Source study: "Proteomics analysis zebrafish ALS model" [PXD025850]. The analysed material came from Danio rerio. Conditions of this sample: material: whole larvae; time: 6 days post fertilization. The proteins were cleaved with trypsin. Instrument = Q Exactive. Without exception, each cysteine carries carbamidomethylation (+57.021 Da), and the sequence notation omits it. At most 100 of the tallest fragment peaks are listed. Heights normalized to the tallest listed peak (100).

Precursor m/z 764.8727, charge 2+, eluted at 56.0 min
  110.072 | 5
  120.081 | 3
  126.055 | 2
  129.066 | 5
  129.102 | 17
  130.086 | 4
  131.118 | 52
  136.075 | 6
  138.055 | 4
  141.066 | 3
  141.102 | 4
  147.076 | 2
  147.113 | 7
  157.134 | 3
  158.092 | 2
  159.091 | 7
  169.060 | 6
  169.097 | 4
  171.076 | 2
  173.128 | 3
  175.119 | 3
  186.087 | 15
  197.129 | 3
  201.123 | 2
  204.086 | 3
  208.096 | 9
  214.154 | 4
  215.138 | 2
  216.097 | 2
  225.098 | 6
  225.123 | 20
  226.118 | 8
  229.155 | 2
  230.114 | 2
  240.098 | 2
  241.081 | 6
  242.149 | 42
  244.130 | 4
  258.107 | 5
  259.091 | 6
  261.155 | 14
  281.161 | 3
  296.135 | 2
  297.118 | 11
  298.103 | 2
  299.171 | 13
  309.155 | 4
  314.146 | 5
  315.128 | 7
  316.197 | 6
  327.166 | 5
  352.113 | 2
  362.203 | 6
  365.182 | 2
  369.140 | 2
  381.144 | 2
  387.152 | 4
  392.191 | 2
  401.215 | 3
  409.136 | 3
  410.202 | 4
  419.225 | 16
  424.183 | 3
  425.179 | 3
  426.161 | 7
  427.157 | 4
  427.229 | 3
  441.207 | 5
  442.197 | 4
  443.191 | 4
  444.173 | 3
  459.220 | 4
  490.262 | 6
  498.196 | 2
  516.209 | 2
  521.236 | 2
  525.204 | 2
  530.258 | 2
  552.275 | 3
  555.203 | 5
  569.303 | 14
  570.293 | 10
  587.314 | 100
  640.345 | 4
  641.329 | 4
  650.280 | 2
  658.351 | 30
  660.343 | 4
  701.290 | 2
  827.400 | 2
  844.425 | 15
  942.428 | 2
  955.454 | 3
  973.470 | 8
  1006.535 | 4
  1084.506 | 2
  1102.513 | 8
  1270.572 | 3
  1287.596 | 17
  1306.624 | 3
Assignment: LQGQEEWAPAGTNK
Confidence in the match: 0.99
Modified residues: none; Backbone bonds with an ion: 12 of 13; Organism: Danio rerio; Neutral mass: 1527.731 Da
Fragment assignments: 129.066 is int. AG | 129.102 is y1-H2O | 130.086 is y1-NH3 | 141.102 is int. AP-CO | 147.113 is y1 | 158.092 is int. QG-CO | 159.091 is Imm-W | 169.097 is int. AP | 186.087 is int. QG | 214.154 is a2 | 216.097 is int. TN | 225.123 is b2-NH3 | 226.118 is int. PAG | 230.114 is int. AGT | 240.098 is int. QE-H2O | 241.081 is int. EE-H2O | 242.149 is b2 | 244.130 is y2-NH3 | 258.107 is int. QE | 259.091 is int. EE | 261.155 is y2 | 281.161 is b3-H2O | 297.118 is int. GQE-H2O | 299.171 is b3 | 314.146 is int. QGQ | 315.128 is int. GQE | 327.166 is int. PAGT | 362.203 is y3 | 369.140 is int. QEE-H2O | 387.152 is int. QEE | 401.215 is y4-H2O | 410.202 is b4-NH3 | 419.225 is y4 | 427.229 is b4 | 441.207 is int. PAGTN | 443.191 is int. QGQE | 444.173 is int. GQEE | 490.262 is y5 | 516.209 is int. EEWA | 569.303 is y6-H2O | 570.293 is y6-NH3 | 587.314 is y6 | 640.345 is y7-H2O | 641.329 is y7-NH3 | 658.351 is y7 | 827.400 is y8-NH3 | 844.425 is y8 | 942.428 is b8 | 955.454 is y9-H2O | 973.470 is y9 | 1084.506 is y10-H2O | 1102.513 is y10 | 1270.572 is y12-NH3 | 1287.596 is y12